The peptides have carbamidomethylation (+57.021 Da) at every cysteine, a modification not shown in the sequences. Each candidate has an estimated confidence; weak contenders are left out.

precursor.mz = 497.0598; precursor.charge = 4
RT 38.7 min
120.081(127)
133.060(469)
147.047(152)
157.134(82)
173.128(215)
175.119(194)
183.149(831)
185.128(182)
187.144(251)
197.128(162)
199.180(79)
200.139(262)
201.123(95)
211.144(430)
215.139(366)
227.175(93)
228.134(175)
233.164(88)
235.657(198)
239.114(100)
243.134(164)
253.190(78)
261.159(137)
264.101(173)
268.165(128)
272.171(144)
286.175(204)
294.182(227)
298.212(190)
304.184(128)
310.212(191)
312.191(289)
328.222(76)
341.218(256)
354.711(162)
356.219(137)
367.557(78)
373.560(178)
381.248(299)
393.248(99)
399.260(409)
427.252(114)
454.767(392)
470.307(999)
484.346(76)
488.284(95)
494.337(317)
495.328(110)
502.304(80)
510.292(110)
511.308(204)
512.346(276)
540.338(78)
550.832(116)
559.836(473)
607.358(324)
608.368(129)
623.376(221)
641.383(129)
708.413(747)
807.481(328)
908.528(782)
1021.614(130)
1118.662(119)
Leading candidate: ITIALLEIPLTVTHPVVR (99%)
Calculated mass: 1984.2085 Da
Intensity explained: 77%
Bond coverage: 12 of 17
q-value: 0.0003
Protein match: Alpha-2-macroglobulin (A2M, P01023)
Position in protein: 1105-1122
Species: Homo sapiens
Identified fragments: internal IA-CO 157.134, internal TV-CO 173.128, y1 175.119, internal IP-CO 183.149, internal IA 185.128, a2 187.144, b2-H2O 197.128, internal LL-CO 199.180, internal TV 201.123, internal IP 211.144, b2 215.139, internal LL 227.175, y4++ 235.657, internal TH 239.114, internal LE 243.134, internal TIA-H2O 268.165, internal TIA 286.175, internal PLT-H2O 294.182, internal IAL 298.212, y5++ 304.184, b3-H2O 310.212, internal PLT 312.191, b3 328.222, y6++ 354.711, internal LLE 356.219, y10+++ 373.560, b4-H2O 381.248, b4 399.260, internal ALLE 427.252, y8++ 454.767, y4 470.307, a5 484.346, b5-H2O 494.337, y9-H2O++ 502.304, y9++ 511.308, b5 512.346, y10-H2O++ 550.832, y10++ 559.836, y6 708.413, y7 807.481, y8 908.528, y9 1021.614, y10 1118.662

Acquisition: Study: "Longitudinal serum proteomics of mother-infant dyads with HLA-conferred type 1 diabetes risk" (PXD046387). Species: Homo sapiens. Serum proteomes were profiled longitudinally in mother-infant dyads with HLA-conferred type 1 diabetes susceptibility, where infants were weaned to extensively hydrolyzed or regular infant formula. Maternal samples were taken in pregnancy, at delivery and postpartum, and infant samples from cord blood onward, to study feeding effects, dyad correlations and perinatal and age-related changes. Serum diluted in 8 M urea, reduced (DTT), alkylated (IAA), trypsin digested, SepPak desalted; 500 ng on EASY-nLC 1200 with 40 cm C18 column, Q Exactive HF, data-dependent top-15 HCD. Experimental condition: material: cord blood serum; clinical group: HLA-conferred type 1 diabetes risk; time: birth. Proteolysis: trypsin. The peptide ions were fragmented by HCD; the mass spectrometer was Q Exactive HF.